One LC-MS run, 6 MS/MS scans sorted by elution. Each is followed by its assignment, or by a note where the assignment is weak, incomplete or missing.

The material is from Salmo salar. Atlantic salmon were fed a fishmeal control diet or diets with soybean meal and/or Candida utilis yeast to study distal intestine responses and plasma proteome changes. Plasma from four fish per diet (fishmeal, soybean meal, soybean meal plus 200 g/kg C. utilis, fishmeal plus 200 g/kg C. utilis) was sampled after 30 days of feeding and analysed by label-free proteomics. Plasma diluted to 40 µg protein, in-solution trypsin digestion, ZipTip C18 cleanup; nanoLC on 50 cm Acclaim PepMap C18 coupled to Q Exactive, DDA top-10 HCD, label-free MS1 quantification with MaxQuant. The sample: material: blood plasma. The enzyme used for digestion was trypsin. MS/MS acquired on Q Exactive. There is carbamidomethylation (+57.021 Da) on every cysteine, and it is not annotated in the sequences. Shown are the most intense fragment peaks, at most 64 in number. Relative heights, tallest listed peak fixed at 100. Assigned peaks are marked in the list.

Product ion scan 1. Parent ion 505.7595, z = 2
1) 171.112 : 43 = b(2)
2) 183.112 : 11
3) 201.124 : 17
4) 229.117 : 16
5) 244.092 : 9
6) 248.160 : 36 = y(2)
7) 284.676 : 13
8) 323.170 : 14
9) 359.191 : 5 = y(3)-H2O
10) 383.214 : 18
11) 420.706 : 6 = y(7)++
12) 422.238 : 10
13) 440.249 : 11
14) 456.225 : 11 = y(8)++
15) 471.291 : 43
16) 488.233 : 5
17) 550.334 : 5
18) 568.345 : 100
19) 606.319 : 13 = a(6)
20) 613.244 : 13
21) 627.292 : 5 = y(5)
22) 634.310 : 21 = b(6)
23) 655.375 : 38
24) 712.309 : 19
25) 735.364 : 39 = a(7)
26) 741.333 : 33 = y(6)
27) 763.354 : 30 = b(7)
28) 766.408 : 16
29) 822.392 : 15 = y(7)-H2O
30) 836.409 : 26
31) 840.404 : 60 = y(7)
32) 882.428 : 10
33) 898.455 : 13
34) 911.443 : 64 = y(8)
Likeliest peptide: VAVNVEETK with a sodium ion in place of a proton (+21.982 Da) (unlocalised), probability 90%

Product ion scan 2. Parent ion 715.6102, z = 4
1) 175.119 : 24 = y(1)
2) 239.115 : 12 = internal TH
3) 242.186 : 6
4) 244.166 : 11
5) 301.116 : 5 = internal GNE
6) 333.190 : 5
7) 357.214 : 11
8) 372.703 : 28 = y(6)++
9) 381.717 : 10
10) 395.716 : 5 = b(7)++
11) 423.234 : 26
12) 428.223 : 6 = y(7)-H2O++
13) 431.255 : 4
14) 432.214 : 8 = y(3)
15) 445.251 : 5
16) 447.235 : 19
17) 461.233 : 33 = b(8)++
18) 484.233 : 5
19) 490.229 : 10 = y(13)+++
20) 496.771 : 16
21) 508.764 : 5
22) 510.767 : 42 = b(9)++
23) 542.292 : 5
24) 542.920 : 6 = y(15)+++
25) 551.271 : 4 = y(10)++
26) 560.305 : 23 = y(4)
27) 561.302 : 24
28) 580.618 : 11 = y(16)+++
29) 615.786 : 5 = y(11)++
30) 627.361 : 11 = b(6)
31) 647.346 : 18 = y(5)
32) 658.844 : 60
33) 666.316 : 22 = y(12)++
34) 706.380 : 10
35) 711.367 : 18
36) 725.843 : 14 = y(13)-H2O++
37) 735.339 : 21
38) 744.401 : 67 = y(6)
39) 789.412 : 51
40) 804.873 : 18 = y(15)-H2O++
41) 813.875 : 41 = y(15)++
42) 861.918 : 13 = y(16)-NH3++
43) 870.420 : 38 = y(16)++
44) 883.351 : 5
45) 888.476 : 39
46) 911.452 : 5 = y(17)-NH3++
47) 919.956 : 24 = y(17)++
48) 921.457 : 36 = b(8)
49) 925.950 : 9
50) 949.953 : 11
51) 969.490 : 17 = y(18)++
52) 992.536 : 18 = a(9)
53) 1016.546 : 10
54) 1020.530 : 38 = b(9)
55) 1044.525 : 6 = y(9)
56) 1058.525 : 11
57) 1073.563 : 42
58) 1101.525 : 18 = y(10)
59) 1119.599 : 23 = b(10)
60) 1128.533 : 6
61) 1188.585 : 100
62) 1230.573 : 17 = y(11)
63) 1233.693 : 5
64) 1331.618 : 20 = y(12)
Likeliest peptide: SKRPSAYMVVLGTHTEGGNEPSKQER isolated at M+1, probability 99%

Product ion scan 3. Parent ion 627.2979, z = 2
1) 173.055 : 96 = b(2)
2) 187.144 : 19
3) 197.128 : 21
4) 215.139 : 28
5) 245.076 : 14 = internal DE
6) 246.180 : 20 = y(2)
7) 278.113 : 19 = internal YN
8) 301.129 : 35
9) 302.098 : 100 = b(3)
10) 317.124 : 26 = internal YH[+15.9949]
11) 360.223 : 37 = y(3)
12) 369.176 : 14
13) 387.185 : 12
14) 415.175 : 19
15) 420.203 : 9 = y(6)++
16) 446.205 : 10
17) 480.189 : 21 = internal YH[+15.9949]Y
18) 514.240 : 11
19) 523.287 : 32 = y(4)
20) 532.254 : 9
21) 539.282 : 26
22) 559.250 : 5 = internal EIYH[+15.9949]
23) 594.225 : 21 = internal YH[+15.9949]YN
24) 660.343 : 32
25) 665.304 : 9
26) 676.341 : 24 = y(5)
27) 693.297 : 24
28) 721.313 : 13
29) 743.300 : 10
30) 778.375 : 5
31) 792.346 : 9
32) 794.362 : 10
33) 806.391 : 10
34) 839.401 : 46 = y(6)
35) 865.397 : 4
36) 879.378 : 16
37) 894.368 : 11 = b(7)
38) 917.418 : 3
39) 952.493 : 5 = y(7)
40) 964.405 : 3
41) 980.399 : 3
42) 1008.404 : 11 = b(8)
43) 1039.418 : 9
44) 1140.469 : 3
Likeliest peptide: GDEIYH[+15.9949]YNVK, probability 40%

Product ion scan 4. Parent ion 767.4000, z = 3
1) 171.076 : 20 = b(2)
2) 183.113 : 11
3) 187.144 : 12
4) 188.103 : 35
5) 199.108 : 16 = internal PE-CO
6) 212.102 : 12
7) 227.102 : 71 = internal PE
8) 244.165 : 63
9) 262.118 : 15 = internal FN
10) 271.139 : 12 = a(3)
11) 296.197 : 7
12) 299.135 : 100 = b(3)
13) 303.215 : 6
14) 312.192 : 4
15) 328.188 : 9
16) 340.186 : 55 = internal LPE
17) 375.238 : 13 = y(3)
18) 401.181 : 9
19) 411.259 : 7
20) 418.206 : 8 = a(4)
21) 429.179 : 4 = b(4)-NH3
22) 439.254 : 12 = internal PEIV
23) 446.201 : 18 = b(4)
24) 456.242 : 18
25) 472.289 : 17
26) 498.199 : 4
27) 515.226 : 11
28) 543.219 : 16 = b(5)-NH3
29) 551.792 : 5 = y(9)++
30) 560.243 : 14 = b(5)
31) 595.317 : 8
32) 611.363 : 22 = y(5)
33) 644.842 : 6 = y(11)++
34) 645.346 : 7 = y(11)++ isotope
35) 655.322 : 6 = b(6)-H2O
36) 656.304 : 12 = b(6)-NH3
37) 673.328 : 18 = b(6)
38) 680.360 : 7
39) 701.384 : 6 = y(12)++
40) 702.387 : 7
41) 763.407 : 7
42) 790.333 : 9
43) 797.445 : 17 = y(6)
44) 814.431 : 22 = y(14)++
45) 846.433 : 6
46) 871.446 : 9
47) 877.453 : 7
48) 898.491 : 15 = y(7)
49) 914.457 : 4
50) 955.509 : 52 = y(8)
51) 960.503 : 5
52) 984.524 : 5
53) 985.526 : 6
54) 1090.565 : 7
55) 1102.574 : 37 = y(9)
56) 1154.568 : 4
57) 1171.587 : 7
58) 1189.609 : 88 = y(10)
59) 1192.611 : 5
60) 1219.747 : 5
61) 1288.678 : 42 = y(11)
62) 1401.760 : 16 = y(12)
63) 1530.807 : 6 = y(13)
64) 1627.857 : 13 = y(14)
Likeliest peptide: [+26.0157]-SGQFNLPEIVSFGTWHVVTR, probability 75%

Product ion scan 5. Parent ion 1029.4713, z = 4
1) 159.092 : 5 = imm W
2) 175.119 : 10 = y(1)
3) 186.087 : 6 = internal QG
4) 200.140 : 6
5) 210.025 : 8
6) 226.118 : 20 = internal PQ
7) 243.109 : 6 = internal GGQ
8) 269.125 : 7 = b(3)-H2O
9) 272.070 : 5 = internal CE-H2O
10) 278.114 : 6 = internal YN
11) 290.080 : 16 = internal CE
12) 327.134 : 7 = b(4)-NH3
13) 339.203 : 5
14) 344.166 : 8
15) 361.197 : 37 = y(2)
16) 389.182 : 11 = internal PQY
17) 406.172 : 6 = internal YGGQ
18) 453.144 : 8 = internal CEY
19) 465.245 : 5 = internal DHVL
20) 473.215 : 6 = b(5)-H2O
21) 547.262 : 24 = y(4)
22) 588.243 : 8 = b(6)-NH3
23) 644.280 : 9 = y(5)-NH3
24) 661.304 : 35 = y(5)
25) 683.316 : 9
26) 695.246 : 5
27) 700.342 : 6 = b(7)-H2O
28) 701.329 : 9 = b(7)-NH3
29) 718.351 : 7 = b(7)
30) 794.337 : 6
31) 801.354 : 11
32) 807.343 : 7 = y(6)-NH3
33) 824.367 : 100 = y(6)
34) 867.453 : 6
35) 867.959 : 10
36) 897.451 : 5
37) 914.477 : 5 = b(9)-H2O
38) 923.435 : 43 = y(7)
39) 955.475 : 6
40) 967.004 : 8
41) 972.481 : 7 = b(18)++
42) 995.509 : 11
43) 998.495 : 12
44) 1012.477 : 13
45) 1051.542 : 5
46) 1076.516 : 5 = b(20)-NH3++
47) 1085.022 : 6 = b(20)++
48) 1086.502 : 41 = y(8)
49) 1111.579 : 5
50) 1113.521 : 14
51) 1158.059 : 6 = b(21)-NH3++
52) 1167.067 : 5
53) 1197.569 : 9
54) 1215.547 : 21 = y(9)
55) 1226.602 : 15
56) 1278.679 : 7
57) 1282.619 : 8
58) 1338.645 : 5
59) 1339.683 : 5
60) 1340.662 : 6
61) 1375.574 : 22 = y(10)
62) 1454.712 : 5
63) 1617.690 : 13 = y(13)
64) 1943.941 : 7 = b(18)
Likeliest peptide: GTQGFNILTGEFVDHVLDPQYYGGQCEYVYNGEWR isolated at M+3, probability 85%

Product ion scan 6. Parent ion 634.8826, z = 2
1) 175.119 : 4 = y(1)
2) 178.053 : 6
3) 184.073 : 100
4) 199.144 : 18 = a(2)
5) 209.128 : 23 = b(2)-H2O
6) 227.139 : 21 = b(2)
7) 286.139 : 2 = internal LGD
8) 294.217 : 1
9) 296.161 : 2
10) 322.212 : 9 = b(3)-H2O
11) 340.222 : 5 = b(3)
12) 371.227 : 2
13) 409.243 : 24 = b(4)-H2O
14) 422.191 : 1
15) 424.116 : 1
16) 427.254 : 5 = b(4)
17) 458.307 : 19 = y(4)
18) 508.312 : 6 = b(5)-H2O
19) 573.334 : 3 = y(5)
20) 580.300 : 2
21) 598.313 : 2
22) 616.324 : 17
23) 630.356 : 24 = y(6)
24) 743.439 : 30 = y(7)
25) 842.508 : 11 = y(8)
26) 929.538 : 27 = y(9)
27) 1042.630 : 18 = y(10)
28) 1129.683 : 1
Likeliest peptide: [+26.0157]-ISLSVLGDILGR, probability 85%